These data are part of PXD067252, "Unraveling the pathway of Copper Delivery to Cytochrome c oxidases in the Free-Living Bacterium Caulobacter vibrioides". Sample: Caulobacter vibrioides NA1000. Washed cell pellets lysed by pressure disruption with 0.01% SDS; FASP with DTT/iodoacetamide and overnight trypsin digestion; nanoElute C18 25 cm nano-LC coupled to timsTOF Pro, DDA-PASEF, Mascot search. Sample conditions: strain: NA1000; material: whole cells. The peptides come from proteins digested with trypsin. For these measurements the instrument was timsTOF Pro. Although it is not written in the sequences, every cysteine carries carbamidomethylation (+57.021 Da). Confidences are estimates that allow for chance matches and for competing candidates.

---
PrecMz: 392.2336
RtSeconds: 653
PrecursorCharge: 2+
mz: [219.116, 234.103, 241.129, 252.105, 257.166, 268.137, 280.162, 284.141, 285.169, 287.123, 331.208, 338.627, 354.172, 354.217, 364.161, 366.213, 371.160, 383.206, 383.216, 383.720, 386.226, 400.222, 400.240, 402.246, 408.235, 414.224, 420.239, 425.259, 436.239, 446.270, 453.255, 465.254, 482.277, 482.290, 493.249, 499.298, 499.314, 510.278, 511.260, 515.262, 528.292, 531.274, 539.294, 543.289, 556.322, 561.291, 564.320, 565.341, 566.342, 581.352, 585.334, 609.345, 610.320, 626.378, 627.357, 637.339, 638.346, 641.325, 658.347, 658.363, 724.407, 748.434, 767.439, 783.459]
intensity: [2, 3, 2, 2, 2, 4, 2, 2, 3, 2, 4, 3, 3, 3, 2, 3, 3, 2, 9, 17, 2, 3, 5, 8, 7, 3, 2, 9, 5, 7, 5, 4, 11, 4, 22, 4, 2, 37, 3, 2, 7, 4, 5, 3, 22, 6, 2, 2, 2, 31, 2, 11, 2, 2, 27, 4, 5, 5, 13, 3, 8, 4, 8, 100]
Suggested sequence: RAGPAGVR, near certain, 99%
PTMs: none
Chemical formula: C32H58N14O9
Theoretical neutral mass: 782.4511 Da
Mass error: +1.9 ppm
Species: Caulobacter vibrioides
Neutral mass: 782.453 Da
Order taken from the database: none
Fragment ions: 268.137 [b(3)-NH3], 285.169 [b(3)], 331.208 [y(3)], 383.720 [parent-NH3^2], 402.246 [y(4)], 425.259 [a(5)], 453.255 [b(5)], 482.277 [y(5)-NH3], 493.249 [b(6)-NH3], 499.298 [y(5)], 510.278 [b(6)], 539.294 [y(6)-NH3], 556.322 [y(6)], 581.352 [a(7)], 609.345 [b(7)], 627.357 [y(7)], 783.459 [parent]